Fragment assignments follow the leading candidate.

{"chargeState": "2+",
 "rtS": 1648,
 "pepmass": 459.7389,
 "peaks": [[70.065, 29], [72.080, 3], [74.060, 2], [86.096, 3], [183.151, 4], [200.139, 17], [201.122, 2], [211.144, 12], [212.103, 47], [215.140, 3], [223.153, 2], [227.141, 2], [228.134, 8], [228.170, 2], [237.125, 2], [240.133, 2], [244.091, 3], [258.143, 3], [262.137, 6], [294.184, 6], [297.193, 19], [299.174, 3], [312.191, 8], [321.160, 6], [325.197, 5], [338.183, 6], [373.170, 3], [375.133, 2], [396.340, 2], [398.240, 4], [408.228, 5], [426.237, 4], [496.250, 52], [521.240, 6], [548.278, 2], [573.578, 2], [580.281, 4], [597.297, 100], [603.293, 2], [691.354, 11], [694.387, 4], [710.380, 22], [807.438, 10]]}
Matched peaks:
72.080,imm(V)
86.096,imm(L/I)
200.139,a2
228.134,b2
262.137,y2
299.174,b3
373.170,y3-NH3
398.240,b4
521.240,y4
691.354,y6
Peptide: NLAVMQDK [good]
PTMs: none
Elemental formula: C38H67N11O13S
Mass error: -0.9 ppm
Bonds covered: 4 of 7
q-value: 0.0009
Protein match: Spectrin alpha, erythrocytic 1 (SPTA1, A0ABI7X200)
Position in protein: 303-310
Taxon: Felis catus
Precursor neutral mass: 917.463 Da
Order not shown by the fragments: N1-L2, M5-Q6, D7-K8

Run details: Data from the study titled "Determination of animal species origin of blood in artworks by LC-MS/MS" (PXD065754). Peptides were generated by digestion with trypsin. What were the spectra measured on? timsTOF HT.